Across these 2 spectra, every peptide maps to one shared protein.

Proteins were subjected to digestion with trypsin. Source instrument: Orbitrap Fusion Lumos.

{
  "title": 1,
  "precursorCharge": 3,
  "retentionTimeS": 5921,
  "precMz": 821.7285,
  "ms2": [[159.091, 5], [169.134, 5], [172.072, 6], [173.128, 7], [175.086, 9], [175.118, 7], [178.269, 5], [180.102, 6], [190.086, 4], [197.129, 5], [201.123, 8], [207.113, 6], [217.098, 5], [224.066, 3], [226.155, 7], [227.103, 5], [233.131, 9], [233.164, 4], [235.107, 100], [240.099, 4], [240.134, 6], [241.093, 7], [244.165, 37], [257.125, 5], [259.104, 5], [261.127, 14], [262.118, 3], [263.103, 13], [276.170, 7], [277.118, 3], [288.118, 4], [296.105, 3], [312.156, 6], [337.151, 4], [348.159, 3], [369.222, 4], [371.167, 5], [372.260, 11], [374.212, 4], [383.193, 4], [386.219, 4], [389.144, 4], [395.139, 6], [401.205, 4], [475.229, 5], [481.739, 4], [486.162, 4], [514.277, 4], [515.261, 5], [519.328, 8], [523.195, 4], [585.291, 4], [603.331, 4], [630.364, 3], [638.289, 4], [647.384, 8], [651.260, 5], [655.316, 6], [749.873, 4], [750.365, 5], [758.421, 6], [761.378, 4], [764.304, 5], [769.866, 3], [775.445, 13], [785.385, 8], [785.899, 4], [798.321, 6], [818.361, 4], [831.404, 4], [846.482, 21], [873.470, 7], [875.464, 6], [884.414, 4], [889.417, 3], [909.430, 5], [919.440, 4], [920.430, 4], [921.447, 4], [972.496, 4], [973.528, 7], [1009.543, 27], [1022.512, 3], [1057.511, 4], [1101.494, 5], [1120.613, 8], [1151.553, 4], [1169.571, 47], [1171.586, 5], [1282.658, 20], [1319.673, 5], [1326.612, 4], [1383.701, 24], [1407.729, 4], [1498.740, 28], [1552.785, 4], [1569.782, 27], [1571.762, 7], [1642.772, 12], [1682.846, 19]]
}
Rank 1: DFNGSLM(ox)LADTLC(cam)YAQQFKPK
How sure: 0.99
Competing matches: -
Explained peaks: {"a2": 235.11, "y9": 1169.57, "y2": 244.17, "y12": 1498.74, "y13": 1569.78, "y8": 1009.54, "y11": 1383.70, "y7": 846.48, "y10": 1282.66, "y14": 1682.85, "int. LM(ox)": 261.13, "b2": 263.10, "y6": 775.45, "y3": 372.26, "int. LM(ox)-28": 233.13, "y5": 647.38, "y13(2+)": 785.39, "y4": 519.33, "int. SL": 201.12, "y2-18": 226.16, "int. FK": 276.17, "int. NGS-18": 241.09, "int. SL-28": 173.13, "int. C(cam)YA": 395.14, "int. NG": 172.07, "y6-17": 758.42, "int. AQQF": 475.23, "int. QQ": 257.13, "b19-18(2+)": 1101.49, "int. NGS": 259.10, "int. C(cam)YAQ": 523.20, "y12(2+)": 749.87, "int. LADT": 401.21, "y9(2+)": 585.29, "int. LM(ox)L": 374.21, "int. ADT": 288.12, "int. SLM(ox)": 348.16, "int. FN": 262.12, "y5-17": 630.36}

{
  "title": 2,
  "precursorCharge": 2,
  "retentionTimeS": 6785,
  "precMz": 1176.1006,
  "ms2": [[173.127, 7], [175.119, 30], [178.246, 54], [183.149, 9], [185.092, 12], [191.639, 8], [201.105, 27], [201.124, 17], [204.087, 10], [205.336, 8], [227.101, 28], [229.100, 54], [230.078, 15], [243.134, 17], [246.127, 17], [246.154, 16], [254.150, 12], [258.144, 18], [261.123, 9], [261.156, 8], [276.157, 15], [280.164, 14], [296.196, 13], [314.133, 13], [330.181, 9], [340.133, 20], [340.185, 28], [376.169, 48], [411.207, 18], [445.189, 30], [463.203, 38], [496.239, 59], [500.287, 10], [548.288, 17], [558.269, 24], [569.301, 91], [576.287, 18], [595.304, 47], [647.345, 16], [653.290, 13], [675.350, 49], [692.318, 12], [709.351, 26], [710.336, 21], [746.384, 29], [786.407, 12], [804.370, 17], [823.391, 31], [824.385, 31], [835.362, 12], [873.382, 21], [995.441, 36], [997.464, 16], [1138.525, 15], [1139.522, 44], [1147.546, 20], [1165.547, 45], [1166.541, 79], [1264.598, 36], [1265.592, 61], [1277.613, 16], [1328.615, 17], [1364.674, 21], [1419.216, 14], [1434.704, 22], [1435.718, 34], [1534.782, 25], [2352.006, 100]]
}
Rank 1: LEPMFSLVAVVGLGDNNVGYEK
How sure: 0.99
Competing matches: -
Explained peaks: {"y4": 496.24, "int. PMFSLV": 675.35, "int. PMF": 376.17, "y5": 595.30, "y11": 1165.55, "int. PMFS": 463.20, "y9": 995.44, "y12": 1264.60, "y14 13C": 1435.72, "y7": 823.39, "b3": 340.19, "y6": 709.35, "y14": 1434.70, "y11-18": 1147.55, "int. PMFSL": 576.29, "y2-18": 258.14, "b2": 243.13, "y2": 276.16, "y6-17": 692.32}

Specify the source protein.
Cytosol aminopeptidase (g.22067, A0A1B6F8M8, Cuerna arida).

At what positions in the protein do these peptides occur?
LEPMFSLVAVVGLGDNNVGYEK (109-130), DFNGSLMLADTLCYAQQFKPK (384-404).

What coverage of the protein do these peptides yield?
That is 43 of 554 residues, so 8%.